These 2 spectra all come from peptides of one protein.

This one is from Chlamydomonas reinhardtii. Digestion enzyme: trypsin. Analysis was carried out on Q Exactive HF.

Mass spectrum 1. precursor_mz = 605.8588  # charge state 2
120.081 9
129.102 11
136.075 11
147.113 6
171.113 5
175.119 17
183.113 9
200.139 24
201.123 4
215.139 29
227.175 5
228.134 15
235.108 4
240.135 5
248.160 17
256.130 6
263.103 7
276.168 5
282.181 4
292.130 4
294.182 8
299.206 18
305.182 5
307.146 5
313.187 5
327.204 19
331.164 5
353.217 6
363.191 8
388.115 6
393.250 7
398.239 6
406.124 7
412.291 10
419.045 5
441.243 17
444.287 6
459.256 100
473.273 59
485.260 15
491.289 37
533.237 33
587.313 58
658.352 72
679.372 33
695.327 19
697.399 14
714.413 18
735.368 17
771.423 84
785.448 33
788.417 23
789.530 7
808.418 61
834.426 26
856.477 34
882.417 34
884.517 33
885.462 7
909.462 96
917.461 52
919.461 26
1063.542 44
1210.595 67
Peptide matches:
#1 IGGVLLAGAPGTGK [almost certain, 99%]
Peak assignments: y1-18 = 129.102, y1 = 147.113, b2 = 171.113, a3 = 200.139, b3 = 228.134, int. PGT = 256.130, a4 = 299.206, y3 = 305.182, int. LAGA = 313.187, b4 = 327.204, y5-18 = 441.243, y5 = 459.256, y7 = 587.313, y8 = 658.352, y10 = 884.517
Likely interfering peptide: FGPTEEYIVR, 2+, precursor 605.81. Ions: y1 = 175.119, y5 = 679.372, y6 = 808.418, y7 = 909.462, y9 = 1063.542

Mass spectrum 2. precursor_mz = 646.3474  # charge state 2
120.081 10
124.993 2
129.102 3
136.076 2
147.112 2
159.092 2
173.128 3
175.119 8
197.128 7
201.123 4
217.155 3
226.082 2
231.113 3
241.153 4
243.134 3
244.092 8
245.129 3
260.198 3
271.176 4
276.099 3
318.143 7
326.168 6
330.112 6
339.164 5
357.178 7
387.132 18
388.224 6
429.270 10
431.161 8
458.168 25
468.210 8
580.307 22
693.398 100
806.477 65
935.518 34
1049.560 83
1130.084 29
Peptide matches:
#1 EINEIIEYLR [almost certain, 99%]
Peak assignments: imm. Y = 136.076, y1 = 175.119, int. NE-18 = 226.082, b2 = 243.134, int. NE = 244.092, y2-17 = 271.176, b3-18 = 339.164, b3 = 357.178, b4-18 = 468.210, y4 = 580.307, y5 = 693.398, y6 = 806.477, y7 = 935.518, y8 = 1049.560

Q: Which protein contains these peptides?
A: AAA+ ATPase domain-containing protein (CHLRE_07g352350v5, A0A2K3DLF7).

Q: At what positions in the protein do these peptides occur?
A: EINEIIEYLR (484-493), IGGVLLAGAPGTGK (506-519).

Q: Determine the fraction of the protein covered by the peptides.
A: Sequence coverage: 24/1058 residues, 2%.